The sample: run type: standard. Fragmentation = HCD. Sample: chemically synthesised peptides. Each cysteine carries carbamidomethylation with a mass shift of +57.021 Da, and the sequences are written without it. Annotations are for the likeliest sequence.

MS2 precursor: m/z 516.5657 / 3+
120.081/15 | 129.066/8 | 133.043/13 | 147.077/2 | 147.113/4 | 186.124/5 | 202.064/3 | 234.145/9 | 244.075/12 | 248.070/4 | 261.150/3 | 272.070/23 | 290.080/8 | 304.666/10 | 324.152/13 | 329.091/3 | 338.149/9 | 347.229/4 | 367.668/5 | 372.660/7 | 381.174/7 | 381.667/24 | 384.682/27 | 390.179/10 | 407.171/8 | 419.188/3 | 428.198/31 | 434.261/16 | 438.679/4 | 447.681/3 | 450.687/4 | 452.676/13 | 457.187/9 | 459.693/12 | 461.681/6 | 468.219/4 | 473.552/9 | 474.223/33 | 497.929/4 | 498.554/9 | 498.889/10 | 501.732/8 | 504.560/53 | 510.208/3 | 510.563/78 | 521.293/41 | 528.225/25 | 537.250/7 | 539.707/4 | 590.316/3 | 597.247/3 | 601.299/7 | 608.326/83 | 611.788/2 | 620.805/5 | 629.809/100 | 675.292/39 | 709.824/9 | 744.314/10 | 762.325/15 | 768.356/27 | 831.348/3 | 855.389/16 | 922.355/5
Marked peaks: 120.081 F immonium; 133.043 C(cam) immonium; 147.113 y1+; 186.124 int. GK; 234.145 y2+; 248.070 int. SC; 261.150 y5++; 272.070 b2-H2O+; 290.080 b2+; 304.666 y6++; 329.091 b3-H2O+; 338.149 b6-H2O++; 347.229 y3+; 381.667 b7-H2O++; 384.682 y7++; 419.188 y8-H2O++; 428.198 y8++; 434.261 y4+; 457.187 b4-H2O+; 461.681 b8-H2O++; 473.552 y13+++; 501.732 y9++; 510.563 precursor-H2O+++; 521.293 y5+; 528.225 b5-H2O+; 537.250 y10++; 590.316 y6-H2O+; 601.299 y11++; 608.326 y6+; 620.805 y12-H2O++; 629.809 y12++; 675.292 b6-H2O+; 709.824 y13++; 762.325 b7-H2O+; 768.356 y7+; 855.389 y8+; 922.355 b8-H2O+
Plausible peptides: {"ECGKAFSCSSSLSK": "confident, 99%"}
Formula: C62H102N18O24S2 | Precursor mass error: -0.2 ppm | Intensity explained: 74% | Cleavages seen: 13 of 13 | Observed mass: 1546.675 Da | Order not shown by the fragments: none